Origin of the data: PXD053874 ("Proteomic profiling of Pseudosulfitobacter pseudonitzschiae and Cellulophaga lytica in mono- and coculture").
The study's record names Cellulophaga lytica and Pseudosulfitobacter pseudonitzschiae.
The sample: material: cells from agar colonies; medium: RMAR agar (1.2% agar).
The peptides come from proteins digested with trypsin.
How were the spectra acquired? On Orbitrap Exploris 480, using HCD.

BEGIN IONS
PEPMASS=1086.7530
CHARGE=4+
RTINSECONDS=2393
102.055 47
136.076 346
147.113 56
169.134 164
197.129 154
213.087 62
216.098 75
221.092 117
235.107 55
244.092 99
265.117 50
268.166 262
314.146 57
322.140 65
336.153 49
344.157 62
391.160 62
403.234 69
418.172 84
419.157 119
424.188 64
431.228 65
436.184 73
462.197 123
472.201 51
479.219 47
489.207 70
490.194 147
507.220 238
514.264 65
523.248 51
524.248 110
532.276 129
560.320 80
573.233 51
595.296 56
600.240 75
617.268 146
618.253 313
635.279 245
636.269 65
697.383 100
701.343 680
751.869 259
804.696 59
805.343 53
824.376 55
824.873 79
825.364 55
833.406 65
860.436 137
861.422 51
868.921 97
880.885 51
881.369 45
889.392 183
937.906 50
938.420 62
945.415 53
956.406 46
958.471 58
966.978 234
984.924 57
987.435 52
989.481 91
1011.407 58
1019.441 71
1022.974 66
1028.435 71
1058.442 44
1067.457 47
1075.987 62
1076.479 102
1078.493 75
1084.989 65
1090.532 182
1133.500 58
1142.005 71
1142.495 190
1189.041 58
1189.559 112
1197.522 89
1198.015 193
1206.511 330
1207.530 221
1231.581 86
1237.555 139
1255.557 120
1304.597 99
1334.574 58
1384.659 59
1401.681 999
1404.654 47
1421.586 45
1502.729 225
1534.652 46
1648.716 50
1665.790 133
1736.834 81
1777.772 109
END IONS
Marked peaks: 147.113: y1 +K; 560.320: y4 +NWL; 697.383: y5 +H; 860.436: y6 +Y; 989.481: y7 +E; 1090.532: y8 +T; 1401.681: y11 +PDV; 701.343: y11^2; 1502.729: y12 +T; 751.869: y12^2; 1665.790: y13 +Y; 833.406: y13^2; 1736.834: y14 +A; 868.921: y14^2; 966.978: y16^2 +PV; 221.092: b2 +YG; 322.140: b3 +T; 436.184: b4 +N; 507.220: b5 +A; 635.279: b6 +Q; 984.924: b17^2; 1028.435: b18^2 +S; 1084.989: b19^2 +L; 1142.005: b20^2 +N; 1304.597: b23^2 +EPV; 1384.659: y11-NH3; 958.471: y16-NH3^2; 418.172: b4-H2O; 419.157: b4-NH3; 489.207: b5-H2O; 490.194: b5-NH3; 617.268: b6-H2O; 618.253: b6-NH3; 1019.441: b18-H2O^2; 1075.987: b19-H2O^2; 1076.479: b19-NH3^2; 1133.500: b20-NH3^2; 1197.522: b21-H2O^2; 1198.015: b21-NH3^2; 169.134: int(PV-CO); 197.129: int(PV); 213.087: int(PD); 216.098: int(TN); 235.107: int(AY); 244.092: int(NE); 265.117: int(YT); 268.166: int(PVA); 314.146: int(NAQ); 336.153: int(AYT); 344.157: int(GTNA); 424.188: int(PYY); 431.228: int(PVAY); 532.276: int(PVAYT); 102.055: immonium E; 136.076: immonium Y
Peptide call: YGTNAQPYYVLMGHDEESLNEPVAYTPDVTEYHNWLK
Assignment confidence: confident, 99%
PTMs: none
Calculated mass: 4342.9794 Da
Share of listed intensity explained: 68%
Residues whose order the peaks leave open: Y1-G2, P7-E17, P22-V23, P27-V29, N34-L36